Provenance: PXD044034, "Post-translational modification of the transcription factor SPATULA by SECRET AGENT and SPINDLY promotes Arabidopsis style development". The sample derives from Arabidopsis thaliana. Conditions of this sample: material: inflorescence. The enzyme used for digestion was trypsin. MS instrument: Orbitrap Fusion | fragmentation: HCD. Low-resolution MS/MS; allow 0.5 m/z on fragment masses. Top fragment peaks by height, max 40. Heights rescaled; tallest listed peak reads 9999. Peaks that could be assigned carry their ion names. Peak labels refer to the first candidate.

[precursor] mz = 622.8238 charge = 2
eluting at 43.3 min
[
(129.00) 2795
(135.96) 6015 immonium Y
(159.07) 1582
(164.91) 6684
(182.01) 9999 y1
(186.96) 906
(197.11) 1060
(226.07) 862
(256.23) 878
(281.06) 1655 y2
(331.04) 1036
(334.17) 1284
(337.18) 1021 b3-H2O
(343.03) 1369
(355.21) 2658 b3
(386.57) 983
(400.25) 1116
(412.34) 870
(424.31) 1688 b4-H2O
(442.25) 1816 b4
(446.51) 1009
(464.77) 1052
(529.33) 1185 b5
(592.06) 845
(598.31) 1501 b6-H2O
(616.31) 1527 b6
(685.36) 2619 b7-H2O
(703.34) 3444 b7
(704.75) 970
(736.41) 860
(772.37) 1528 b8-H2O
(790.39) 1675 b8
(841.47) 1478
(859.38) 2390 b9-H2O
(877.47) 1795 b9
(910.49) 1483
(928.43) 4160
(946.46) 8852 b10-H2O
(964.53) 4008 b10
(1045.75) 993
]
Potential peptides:
#1 KLISSSSSSSVY (99%)
Mods: none
Molecular formula: C53H89N13O21
Mass error: +2.8 ppm
Backbone bonds with an ion: 9 of 11
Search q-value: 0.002
Neutral mass: 1243.633 Da
Cleavage: one end was not made by the enzyme
Stretches of unproven order: K1-I3